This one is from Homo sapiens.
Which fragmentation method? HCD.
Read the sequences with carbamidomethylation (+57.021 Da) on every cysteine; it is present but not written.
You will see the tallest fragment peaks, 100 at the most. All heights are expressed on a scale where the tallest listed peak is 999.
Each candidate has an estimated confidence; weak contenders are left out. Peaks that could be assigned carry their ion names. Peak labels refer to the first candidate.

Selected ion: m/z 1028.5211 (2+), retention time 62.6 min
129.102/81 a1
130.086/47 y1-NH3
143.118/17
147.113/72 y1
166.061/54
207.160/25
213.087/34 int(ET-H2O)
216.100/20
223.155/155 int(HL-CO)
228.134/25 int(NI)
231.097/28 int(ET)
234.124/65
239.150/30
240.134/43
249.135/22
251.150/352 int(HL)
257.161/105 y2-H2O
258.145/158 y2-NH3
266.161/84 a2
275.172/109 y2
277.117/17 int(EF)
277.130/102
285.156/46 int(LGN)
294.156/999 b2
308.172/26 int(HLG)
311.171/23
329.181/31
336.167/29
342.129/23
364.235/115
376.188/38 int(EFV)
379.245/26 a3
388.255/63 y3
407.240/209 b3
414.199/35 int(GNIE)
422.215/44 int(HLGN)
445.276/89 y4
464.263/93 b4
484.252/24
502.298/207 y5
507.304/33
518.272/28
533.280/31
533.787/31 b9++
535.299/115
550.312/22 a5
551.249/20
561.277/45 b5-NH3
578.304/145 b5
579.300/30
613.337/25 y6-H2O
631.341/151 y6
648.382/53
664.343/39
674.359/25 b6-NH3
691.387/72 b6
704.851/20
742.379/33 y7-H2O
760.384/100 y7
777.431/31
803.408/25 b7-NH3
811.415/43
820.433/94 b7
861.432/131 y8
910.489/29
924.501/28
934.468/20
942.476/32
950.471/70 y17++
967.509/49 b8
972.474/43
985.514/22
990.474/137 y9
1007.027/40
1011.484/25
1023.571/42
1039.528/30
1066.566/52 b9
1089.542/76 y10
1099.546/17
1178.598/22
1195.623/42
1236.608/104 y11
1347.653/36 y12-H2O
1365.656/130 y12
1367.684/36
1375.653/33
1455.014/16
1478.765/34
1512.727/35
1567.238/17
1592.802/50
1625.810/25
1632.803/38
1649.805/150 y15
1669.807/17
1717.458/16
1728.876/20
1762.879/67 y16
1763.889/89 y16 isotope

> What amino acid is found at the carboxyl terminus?
K, lysine.

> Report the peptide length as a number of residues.
18 residues.

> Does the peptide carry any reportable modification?
Yes, specifically carbamylation on the N-terminus.

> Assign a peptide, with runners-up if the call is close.
[Carbamyl]-LHLGNIEFVETEEGGLQK
Match confidence: confident, 99%

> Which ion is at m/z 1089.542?
The annotation at m/z 1089.542 is y10, which stands for the last 10 residues (VETEEGGLQK), charge 1+.

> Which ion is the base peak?
m/z 294.156 is assigned as b2, that is, the first 2 residues (LH), charge 1+.

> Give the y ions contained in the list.
y1, y2, y3, y4, y5, y6, y7, y8, y9, y10, y11, y12, y15, y16 and y17.